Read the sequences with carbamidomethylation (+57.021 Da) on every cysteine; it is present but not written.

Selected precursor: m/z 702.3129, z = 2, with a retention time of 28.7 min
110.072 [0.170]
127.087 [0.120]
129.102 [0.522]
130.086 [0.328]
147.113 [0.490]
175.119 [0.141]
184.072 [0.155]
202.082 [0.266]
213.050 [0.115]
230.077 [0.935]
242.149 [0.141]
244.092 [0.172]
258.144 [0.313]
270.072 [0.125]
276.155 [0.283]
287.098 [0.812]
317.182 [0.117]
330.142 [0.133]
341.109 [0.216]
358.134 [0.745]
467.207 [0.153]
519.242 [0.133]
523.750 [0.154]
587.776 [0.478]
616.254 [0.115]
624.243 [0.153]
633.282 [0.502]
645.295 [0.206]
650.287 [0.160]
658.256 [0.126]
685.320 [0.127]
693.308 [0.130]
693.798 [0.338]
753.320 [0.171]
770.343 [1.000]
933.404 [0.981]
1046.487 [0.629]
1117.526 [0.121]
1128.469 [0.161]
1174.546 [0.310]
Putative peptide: NDGALYHNNEEK
Estimated confidence: firm, 99%
Elemental formula: C58H86N18O23; Theoretical neutral mass: 1402.6113 Da; Precursor mass error: -0.1 ppm; Bond coverage: 10 of 11; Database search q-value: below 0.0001; Taxon: Mus musculus; Residues whose order the peaks leave open: N9-E10
Labelled peaks: 110.072: H immonium | 129.102: y1-H2O | 130.086: y1-NH3 | 147.113: y1 | 202.082: a2 | 213.050: b2-NH3 | 230.077: b2 | 242.149: internal GAL | 244.092: internal NE | 258.144: y2-H2O | 270.072: b3-NH3 | 276.155: y2 | 287.098: b3 | 330.142: a4 | 341.109: b4-NH3 | 358.134: b4 | 467.207: y7(2+) | 519.242: y4 | 523.750: y8(2+) | 587.776: y10(2+) | 616.254: y5-NH3 | 633.282: y5 | 645.295: y11(2+) | 693.308: precursor-H2O(2+) | 693.798: precursor-NH3(2+) | 770.343: y6 | 933.404: y7 | 1046.487: y8 | 1117.526: y9 | 1128.469: b10 | 1174.546: y10

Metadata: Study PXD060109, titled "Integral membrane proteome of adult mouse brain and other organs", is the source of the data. Species of origin: Mus musculus. Sample details: genotype: wild type; material: lung; extract: integral membrane fraction (carbonate-extracted); time: adult. Protease used: trypsin.